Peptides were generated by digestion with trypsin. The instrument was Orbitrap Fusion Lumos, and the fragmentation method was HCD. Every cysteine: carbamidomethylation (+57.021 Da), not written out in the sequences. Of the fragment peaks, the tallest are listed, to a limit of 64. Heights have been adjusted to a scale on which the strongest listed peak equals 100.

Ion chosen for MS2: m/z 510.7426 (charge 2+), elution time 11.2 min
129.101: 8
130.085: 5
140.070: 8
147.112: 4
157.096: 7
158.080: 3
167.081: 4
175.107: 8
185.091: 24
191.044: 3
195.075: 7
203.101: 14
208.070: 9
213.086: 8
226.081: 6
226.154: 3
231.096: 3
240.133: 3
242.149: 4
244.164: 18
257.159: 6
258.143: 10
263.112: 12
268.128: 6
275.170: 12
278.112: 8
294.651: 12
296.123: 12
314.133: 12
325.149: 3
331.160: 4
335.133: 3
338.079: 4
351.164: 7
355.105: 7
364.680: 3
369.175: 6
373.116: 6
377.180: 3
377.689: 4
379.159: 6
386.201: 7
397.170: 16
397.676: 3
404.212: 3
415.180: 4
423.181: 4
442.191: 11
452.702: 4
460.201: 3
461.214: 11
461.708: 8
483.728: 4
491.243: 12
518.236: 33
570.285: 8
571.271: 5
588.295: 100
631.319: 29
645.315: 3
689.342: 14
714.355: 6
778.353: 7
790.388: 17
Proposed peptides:
1) ETTTPSEQK	near certain
PTMs: none
Molecular formula: C41H69N11O19
Calculated mass: 1019.4771 Da
Precursor error: -6.3 ppm
Matched intensity: 51%
Backbone bonds with an ion: 7 of 8
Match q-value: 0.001
Precursor neutral mass: 1019.471 Da
Order not shown by the fragments: E1-T2
Peak annotations: {"y1-H2O": 129.101, "y1-NH3": 130.085, "y1": 147.112, "internal PS-CO": 157.096, "internal PS-H2O": 167.081, "internal PS": 185.091, "a2": 203.101, "b2-H2O": 213.086, "b2": 231.096, "y2-H2O": 257.159, "y2-NH3": 258.143, "y2": 275.170, "y5++": 294.651, "b3-H2O": 314.133, "y3-H2O": 386.201, "y3": 404.212, "b4-H2O": 415.180, "internal PSEQ": 442.191, "y4": 491.243, "y5-H2O": 570.285, "y5-NH3": 571.271, "y5": 588.295, "y6": 689.342, "y7": 790.388}